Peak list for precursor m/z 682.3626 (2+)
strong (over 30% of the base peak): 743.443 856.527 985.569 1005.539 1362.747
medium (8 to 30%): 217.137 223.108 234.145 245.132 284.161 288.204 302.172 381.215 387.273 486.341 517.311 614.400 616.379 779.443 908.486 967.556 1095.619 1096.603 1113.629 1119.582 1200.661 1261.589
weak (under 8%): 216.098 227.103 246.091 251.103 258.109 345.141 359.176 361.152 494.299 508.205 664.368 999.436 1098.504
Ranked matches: {"YSQELEQVVLR": "secure, 99%"}
Modified residues: none
Formula: C60H98N16O20
Calculated mass: 1362.7143 Da
Error: -2.7 ppm
Share of listed intensity explained: 47%
Cleavages seen: 9 of 10
From protein: Retrograde regulation protein 2 (RTG2, P32608)
Taxon: Saccharomyces cerevisiae
Neutral mass: 1362.711 Da
Peak identities: y2 at 288.204 | y3 at 387.273 | y4 at 486.341 | y5 at 614.400 | y6 at 743.443 | y7 at 856.527 | y8 at 985.569 | y9 at 1113.629 | y10 at 1200.661 | b2 at 251.103 | b4 at 508.205 | y8-H2O at 967.556 | y9-H2O at 1095.619 | y9-NH3 at 1096.603 | b3-H2O at 361.152 | a2 at 223.108 | internal-SQ at 216.098 | internal-QE at 258.109 | internal-SQE at 345.141

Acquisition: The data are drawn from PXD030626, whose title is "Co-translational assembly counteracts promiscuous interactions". The sample comes from Saccharomyces cerevisiae. The sample: material: affinity pull-down eluate. Proteolysis was carried out with trypsin. Mass spectrometer: Orbitrap Fusion Lumos. Peaks come from MaxQuant's processed lists, in which most multiply charged fragments are given as 1+.